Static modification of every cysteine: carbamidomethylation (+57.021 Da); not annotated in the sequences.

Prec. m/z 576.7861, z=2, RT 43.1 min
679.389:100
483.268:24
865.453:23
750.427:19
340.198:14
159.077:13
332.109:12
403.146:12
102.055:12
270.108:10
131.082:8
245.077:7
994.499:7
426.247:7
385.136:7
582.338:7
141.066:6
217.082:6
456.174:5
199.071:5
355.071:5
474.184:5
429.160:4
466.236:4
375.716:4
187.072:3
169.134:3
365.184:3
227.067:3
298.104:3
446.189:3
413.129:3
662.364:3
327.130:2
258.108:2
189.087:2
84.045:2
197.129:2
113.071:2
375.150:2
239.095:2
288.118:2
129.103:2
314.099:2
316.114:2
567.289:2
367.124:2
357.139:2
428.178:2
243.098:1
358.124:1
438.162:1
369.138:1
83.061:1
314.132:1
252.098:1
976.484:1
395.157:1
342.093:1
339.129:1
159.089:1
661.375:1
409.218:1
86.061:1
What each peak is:
m/z 426.247: y4+
m/z 483.268: y5+ +G
m/z 582.338: y6+ +V
m/z 679.389: y7+ +P
m/z 340.198: y7++
m/z 750.427: y8+ +A
m/z 375.716: y8++
m/z 865.453: y9+ +D
m/z 994.499: y10+ +E
m/z 159.077: b2+ +AS
m/z 288.118: b3+ +E
m/z 403.146: b4+ +D
m/z 474.184: b5+ +A
m/z 409.218: y4-NH3+
m/z 662.364: y7-NH3+
m/z 976.484: y10-H2O+
m/z 141.066: b2-H2O+
m/z 270.108: b3-H2O+
m/z 385.136: b4-H2O+
m/z 456.174: b5-H2O+
m/z 131.082: a2+
m/z 375.150: a4+
m/z 446.189: a5+
m/z 169.134: internal PV-CO
m/z 187.072: internal DA
m/z 189.087: internal SE-CO
m/z 197.129: internal PV
m/z 199.071: internal SE-H2O
m/z 217.082: internal SE
m/z 227.067: internal ED-H2O
m/z 245.077: internal ED
m/z 298.104: internal EDA-H2O
m/z 314.099: internal SED-H2O
m/z 316.114: internal EDA
m/z 332.109: internal SED
m/z 84.045: imm(E-H2O)
m/z 102.055: imm(E)
Candidates, best first:
1. ASEDAPVGPGPR	near certain
PTMs: none | Monoisotopic mass: 1151.5571 Da | Bonds covered: 7 of 11 | Protein match: Putative dipeptidase SAV1751 (SAV1751, Q7A2R1) | Protein's organism: Staphylococcus aureus

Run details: This one is from Staphylococcus aureus. Conditions of this sample: material: cytoplasmic proteins; method: label-free nanoLC-MS/MS. Peptides were generated by digestion with trypsin.